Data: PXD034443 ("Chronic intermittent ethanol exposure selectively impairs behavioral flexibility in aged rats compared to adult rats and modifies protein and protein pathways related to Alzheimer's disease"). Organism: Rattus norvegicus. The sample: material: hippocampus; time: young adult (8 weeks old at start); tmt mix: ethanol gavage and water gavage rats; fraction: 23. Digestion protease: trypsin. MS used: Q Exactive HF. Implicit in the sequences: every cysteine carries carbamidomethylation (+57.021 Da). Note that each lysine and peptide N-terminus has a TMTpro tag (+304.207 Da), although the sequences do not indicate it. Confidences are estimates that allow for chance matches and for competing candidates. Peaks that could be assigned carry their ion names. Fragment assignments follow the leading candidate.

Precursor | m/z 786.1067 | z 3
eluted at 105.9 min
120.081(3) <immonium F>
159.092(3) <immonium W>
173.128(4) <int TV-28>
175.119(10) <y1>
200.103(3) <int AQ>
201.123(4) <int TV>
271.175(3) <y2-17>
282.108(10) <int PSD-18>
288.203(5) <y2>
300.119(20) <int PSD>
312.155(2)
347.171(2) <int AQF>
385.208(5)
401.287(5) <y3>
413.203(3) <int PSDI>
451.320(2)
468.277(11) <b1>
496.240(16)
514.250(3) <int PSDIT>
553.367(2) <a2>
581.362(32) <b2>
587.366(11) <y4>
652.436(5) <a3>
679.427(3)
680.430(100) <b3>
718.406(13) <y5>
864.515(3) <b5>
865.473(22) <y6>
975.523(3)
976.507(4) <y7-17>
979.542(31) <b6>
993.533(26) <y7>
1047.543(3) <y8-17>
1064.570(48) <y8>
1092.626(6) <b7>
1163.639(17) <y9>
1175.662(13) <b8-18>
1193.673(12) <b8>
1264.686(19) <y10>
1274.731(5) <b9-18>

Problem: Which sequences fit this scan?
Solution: YLVPSDITVAQFMWIIR (confidence 0.99)

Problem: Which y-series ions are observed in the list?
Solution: y1, y2, y3, y4, y5, y6, y7, y8, y9 and y10.